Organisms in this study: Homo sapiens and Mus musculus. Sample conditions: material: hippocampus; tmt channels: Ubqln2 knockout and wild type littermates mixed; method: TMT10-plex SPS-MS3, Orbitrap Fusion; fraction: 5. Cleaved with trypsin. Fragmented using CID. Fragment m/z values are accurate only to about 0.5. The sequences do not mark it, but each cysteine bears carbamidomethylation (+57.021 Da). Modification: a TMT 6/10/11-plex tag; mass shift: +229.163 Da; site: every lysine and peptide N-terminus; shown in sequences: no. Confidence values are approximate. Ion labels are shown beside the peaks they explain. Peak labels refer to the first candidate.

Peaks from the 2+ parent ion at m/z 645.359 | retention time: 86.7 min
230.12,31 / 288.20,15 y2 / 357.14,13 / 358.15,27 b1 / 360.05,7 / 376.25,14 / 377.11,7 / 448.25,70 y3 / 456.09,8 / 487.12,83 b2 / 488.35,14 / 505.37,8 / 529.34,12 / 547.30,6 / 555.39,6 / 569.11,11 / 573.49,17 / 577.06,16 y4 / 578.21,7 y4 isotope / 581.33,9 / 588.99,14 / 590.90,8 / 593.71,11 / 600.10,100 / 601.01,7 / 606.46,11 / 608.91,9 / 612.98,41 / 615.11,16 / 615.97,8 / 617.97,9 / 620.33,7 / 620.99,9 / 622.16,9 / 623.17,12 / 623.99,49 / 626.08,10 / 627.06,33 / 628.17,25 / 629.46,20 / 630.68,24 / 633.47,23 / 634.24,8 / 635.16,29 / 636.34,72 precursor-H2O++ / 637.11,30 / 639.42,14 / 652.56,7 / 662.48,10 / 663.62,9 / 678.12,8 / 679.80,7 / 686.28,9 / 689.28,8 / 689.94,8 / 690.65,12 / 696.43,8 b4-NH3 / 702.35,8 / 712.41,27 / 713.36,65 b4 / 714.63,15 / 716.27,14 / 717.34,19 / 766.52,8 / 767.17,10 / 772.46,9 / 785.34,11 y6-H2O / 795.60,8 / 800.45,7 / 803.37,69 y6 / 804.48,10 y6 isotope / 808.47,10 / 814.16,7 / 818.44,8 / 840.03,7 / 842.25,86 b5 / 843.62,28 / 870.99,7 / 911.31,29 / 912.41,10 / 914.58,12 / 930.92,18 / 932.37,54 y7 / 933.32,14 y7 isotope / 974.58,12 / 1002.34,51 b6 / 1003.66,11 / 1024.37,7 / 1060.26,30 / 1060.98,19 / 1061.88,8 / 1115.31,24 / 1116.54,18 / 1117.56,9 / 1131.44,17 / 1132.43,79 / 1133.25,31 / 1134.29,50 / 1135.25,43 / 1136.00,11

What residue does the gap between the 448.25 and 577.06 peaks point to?
The gap is 128.81, which matches glutamate (E), residue mass 129.04.

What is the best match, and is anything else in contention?
QELLECIR
Conf.: very strong

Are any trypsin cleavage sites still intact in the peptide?
No site was missed.

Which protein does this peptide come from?
Branched-chain-amino-acid aminotransferase, mitochondrial (Bcat2, O35855, Mus musculus), residues 143 to 150 (shared; other genes: 1).